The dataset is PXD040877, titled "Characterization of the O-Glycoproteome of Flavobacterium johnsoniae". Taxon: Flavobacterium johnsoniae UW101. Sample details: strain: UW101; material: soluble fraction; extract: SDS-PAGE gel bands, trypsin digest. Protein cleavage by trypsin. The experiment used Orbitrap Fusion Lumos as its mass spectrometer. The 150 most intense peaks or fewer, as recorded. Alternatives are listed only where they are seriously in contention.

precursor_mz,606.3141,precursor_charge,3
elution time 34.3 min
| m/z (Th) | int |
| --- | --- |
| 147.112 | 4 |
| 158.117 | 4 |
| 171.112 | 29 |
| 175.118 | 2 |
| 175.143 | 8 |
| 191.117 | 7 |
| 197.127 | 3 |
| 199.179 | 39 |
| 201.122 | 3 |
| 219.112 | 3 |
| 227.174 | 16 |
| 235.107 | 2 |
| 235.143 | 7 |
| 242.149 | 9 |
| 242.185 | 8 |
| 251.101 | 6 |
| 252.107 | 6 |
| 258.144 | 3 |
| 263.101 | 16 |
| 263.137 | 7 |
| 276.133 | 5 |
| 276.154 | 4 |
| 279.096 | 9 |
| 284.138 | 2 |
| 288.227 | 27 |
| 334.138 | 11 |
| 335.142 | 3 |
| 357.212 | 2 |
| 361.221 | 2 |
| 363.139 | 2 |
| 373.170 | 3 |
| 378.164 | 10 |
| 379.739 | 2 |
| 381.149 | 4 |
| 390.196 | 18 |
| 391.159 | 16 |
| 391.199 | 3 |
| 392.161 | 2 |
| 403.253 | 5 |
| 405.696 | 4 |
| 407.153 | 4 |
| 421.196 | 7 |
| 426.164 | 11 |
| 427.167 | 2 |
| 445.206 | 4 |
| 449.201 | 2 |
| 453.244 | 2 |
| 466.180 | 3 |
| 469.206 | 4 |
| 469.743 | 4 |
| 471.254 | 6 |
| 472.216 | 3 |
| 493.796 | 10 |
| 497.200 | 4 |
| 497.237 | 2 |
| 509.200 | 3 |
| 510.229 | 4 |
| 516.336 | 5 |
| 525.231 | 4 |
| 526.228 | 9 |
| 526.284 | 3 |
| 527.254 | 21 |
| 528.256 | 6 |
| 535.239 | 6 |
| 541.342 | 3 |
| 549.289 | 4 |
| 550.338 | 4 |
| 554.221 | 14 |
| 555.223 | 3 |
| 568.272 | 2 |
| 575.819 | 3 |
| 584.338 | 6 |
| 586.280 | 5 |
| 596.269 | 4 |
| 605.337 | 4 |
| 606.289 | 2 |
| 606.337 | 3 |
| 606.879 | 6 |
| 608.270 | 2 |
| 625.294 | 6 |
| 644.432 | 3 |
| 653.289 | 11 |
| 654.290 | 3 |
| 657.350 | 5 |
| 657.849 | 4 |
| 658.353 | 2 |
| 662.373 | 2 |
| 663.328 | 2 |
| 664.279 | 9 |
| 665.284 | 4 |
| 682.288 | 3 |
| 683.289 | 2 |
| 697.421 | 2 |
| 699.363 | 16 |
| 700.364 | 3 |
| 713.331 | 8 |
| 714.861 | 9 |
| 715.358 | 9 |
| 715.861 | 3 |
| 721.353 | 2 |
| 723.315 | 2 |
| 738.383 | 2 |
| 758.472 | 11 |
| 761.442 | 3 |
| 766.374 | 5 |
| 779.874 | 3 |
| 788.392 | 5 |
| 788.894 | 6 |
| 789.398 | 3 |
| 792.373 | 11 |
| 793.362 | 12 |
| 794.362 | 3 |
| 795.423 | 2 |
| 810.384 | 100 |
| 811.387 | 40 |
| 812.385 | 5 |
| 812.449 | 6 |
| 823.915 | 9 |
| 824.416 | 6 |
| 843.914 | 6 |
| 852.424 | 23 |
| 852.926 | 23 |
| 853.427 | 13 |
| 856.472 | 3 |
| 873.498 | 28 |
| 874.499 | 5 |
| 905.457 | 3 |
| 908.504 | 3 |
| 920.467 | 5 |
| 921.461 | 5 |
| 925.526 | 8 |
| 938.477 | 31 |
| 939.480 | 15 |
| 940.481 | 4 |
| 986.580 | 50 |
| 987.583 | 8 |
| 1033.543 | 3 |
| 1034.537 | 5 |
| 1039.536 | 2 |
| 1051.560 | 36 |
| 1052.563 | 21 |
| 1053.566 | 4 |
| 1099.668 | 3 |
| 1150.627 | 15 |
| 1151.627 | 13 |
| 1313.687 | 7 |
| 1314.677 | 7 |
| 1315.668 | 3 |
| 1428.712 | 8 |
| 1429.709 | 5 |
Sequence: IGAFDYVLKPWHNEK
Assignment confidence: 99%
Mods: none
Formula: C87H125N21O22
Theoretical neutral mass: 1815.9308 Da
Backbone bonds with an ion: 14 of 14
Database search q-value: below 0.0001
Protein: Two component, sigma54 specific, transcriptional regulator, Fis family (Fjoh_1332, A5FKA4)
Location: 103-117
Organism: Flavobacterium johnsoniae
Neutral mass: 1815.920 Da
Stretches of unproven order: none
Peaks accounted for: 147.11 = y1; 171.11 = b2; 191.12 = int AF-CO; 219.11 = int AF; 235.11 = int FD-CO; 235.14 = int YV-CO; 242.15 = b3; 242.19 = int LK; 251.10 = int DY-CO; 252.11 = int HN; 258.14 = y2-H2O; 263.10 = int FD; 263.14 = int YV; 276.13 = int GAF; 276.15 = y2; 279.10 = int DY; 284.14 = int PW; 334.14 = int AFD; 335.14 = int AFD M+1; 363.14 = int HNE-H2O; 373.17 = y3-NH3; 378.16 = int DYV; 381.15 = int HNE; 390.20 = y3; 391.16 = int GAFD; 391.20 = y3 M+1; 392.16 = int GAFD M+1; 405.70 = y6 2+; 421.20 = int PWH; 426.16 = int FDY; 427.17 = int FDY M+1; 469.74 = y7 2+; 497.20 = int AFDY; 510.23 = y4-NH3; 525.23 = int FDYV; 526.28 = y8 2+; 527.25 = y4; 528.26 = y4 M+1; 535.24 = int PWHN; 549.29 = int KPWH; 575.82 = y9 2+; 657.35 = y10 2+; 657.85 = y10 2+ M+1; 658.35 = y10 2+ M+2; 664.28 = int PWHNE; 665.28 = int PWHNE M+1; 713.33 = y5; 714.86 = y11 2+; 715.36 = y11 2+ M+1; 715.86 = y11 2+ M+2; 766.37 = b7; 788.39 = y12 2+; 788.89 = y12 2+ M+1; 789.40 = y12 2+ M+2; 792.37 = y6-H2O; 793.36 = y6-NH3; 794.36 = y6-NH3 M+1; 810.38 = y6; 811.39 = y6 M+1; 812.39 = y6 M+2; 823.92 = y13 2+; 824.42 = y13 2+ M+1; 843.91 = y14-NH3 2+; 852.42 = y14 2+; 852.93 = y14 2+ M+1; 853.43 = y14 2+ M+2; 920.47 = y7-H2O; 938.48 = y7; 939.48 = y7 M+1; 940.48 = y7 M+2; 1033.54 = y8-H2O; 1034.54 = y8-NH3; 1051.56 = y8; 1052.56 = y8 M+1; 1053.57 = y8 M+2; 1150.63 = y9; 1151.63 = y9 M+1; 1313.69 = y10; 1428.71 = y11; 1429.71 = y11 M+1